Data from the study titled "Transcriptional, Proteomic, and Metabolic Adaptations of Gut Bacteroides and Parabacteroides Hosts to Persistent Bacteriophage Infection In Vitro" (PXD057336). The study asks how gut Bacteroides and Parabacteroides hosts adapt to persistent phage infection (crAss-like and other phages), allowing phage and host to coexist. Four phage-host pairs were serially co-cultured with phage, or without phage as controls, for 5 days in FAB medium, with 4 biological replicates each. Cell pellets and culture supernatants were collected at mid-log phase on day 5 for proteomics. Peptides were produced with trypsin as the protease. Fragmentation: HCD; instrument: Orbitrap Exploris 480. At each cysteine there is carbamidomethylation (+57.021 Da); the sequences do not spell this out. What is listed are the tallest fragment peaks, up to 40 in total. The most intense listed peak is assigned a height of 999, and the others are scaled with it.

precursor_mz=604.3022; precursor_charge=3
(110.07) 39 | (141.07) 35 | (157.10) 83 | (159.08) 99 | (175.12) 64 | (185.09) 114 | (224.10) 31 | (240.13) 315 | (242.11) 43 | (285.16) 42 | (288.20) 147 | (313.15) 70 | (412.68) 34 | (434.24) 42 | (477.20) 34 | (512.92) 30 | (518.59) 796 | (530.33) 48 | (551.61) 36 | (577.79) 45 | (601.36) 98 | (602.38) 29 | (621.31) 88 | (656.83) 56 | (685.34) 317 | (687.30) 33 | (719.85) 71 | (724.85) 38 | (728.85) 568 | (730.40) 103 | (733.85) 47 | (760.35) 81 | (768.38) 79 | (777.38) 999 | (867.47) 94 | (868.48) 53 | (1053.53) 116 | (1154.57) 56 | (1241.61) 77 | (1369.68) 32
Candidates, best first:
1) ASVPSGASTGEHEALELR (99%)
PTMs: none
Error: -0.5 ppm
Matched intensity: 92%
Bond coverage: 14 of 17
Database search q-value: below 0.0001
Matched peaks:
mz,ion
110.07,immonium H
141.07,b2-H2O
157.10,internal PS-CO
159.08,b2
175.12,y1
185.09,internal PS
224.10,internal PSG-H2O
240.13,b3-H2O
242.11,internal PSG
288.20,y2
313.15,internal PSGA
434.24,y7^2
518.59,y15^3
530.33,y4
551.61,y16^3
577.79,y10^2
601.36,y5
621.31,y11^2
656.83,y12^2
685.34,y13^2
719.85,y14-H2O^2
728.85,y14^2
730.40,y6
768.38,y15-H2O^2
777.38,y15^2
867.47,y7
1053.53,y9
1154.57,y10
1241.61,y11
1369.68,y13